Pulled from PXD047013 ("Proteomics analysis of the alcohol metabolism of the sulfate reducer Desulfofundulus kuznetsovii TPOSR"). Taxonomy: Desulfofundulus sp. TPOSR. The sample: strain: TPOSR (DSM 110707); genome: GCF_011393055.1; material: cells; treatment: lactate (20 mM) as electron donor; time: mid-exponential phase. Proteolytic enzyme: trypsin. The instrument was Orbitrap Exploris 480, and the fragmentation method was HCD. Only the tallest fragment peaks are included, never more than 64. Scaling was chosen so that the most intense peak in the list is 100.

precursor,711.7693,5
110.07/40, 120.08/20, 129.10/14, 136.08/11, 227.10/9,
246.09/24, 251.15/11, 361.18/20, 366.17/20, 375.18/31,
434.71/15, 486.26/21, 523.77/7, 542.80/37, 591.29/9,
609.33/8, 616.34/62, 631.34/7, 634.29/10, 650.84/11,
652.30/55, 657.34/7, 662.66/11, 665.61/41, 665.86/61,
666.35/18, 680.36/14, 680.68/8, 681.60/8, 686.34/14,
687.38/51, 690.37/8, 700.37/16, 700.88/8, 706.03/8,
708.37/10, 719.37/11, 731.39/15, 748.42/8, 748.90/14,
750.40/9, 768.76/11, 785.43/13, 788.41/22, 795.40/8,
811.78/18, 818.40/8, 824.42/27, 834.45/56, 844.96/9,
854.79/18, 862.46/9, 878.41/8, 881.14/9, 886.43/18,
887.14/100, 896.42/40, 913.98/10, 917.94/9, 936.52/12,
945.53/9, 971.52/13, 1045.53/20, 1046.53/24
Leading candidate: TGDKYSPFPEEINRHLTAVVTDLHFAPTATAR
Match probability: 99%
Modified residues: none
Calculated mass: 3553.7954 Da
Error: +4.1 ppm
Backbone bonds with an ion: 17 of 31
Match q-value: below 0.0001
Neutral mass: 3553.810 Da
What each peak is:
ion	m/z
imm H	110.07
imm F	120.08
imm Y	136.08
PE internal	227.10
HL internal	251.15
b7-H2O++	366.17
b7++	375.18
y9++	486.26
y10++	542.80
b15+++	591.29
y6	616.34
b6-H2O	634.29
y12++	650.84
b6	652.30
b17+++	662.66
b18+++	686.34
y7	687.38
y13++	700.37
p-NH3^5	708.37
b19+++	719.37
y21+++	768.76
y15++	785.43
y22+++	811.78
b22+++	824.42
y8	834.45
y23+++	854.79
b8-H2O	878.41
b15++	886.43
y24+++	887.14
b8	896.42
b28+++	1046.53